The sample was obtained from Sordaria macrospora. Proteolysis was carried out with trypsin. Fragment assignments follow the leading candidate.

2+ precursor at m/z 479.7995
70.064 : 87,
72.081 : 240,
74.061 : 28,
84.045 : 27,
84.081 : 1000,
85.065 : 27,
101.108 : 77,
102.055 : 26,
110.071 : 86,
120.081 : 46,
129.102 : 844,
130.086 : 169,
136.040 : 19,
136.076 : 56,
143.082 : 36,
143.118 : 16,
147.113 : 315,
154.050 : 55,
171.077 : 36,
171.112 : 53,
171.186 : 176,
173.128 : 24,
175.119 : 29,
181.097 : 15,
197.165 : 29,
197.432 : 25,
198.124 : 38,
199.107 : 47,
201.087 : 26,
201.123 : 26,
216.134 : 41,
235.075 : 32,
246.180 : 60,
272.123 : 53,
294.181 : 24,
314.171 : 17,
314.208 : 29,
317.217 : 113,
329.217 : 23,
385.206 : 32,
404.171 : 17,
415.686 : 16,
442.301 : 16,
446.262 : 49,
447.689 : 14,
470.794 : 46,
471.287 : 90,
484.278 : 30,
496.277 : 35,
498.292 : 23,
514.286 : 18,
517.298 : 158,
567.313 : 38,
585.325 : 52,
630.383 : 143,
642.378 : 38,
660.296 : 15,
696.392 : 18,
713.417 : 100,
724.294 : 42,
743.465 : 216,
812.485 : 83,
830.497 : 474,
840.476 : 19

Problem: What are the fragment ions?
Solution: y1 +K 147.113; y2 +V 246.180; y3 +A 317.217; y4 +E 446.262; y5 +A 517.298; y6 +L 630.383; y7 +L 743.465; y8 +S 830.497; b2 +KS 216.134; b3 +L 329.217; b4 +L 442.301; b6 +AE 642.378; b7 +A 713.417; b8 +V 812.485; y1-H2O 129.102; y1-NH3 130.086; b2-H2O 198.124; b2-NH3 199.107; b7-NH3 696.392; a1 101.108; precursor-H2O(2+) 470.794; precursor-NH3(2+) 471.287; internal-AV-CO 143.118; internal-AV 171.112; internal-SL-CO 173.128; internal-AE 201.087; internal-SL 201.123; internal-AEA 272.123; internal-LAE 314.171; internal-SLL 314.208; internal-LAEA 385.206; immonium V 72.081; immonium E-H2O 84.045; immonium K-NH3 84.081; immonium E 102.055

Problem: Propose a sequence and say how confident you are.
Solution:
#1 KSLLAEAVK [0.99]

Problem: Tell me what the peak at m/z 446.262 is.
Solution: What appears at m/z 446.262 is y4, namely the last 4 residues (EAVK), charge 1+.

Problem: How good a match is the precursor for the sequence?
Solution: Taking 479.8002 as the calculated m/z, the error equals -1.5 ppm.

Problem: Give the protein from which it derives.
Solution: PRP1 splicing factor N-terminal domain-containing protein (SMACR_06522, A0A8S8ZC49), residues 806 to 814.